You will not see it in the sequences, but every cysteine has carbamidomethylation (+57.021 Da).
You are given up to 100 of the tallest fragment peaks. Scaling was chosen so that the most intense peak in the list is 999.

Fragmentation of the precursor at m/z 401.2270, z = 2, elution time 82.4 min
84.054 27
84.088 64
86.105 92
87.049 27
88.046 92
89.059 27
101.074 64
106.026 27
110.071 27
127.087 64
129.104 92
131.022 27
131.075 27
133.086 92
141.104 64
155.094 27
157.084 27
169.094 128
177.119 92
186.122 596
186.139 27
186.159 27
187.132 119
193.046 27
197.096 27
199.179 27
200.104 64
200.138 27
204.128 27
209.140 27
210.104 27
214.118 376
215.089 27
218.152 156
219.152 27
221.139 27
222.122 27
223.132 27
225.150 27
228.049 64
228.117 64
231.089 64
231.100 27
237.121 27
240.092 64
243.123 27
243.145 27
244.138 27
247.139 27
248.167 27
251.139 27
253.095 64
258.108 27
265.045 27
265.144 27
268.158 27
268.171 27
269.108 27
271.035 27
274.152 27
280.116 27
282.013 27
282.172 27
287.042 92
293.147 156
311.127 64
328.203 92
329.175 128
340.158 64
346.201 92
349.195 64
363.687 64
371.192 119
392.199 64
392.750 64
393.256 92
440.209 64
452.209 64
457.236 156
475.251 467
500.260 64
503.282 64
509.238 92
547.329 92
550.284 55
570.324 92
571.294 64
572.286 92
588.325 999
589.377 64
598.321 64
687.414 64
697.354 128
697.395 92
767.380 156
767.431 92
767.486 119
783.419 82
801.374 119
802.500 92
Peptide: NVIEQAK (99%)
Modified residues: none
Calculated mass: 800.4392 Da
Cleavages seen: 5 of 6
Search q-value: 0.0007
From protein: Translation initiation factor IF-2 (infB, P55972)
Organism: Helicobacter pylori
Interpreted peaks:
y1-H2O: 129.104
a2: 186.122
b2-NH3: 197.096
y2-H2O: 200.138
b2: 214.118
y2: 218.152
y2 iso1: 219.152
y3-H2O: 328.203
y3-NH3: 329.175
y3: 346.201
int. IEQ: 371.192
y4-H2O: 457.236
y4: 475.251
y5-H2O: 570.324
y5-NH3: 571.294
y5: 588.325
y6: 687.414

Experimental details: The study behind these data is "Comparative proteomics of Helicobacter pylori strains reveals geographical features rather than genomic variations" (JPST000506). The sample: organism: Helicobacter pylori. The sample was digested using trypsin.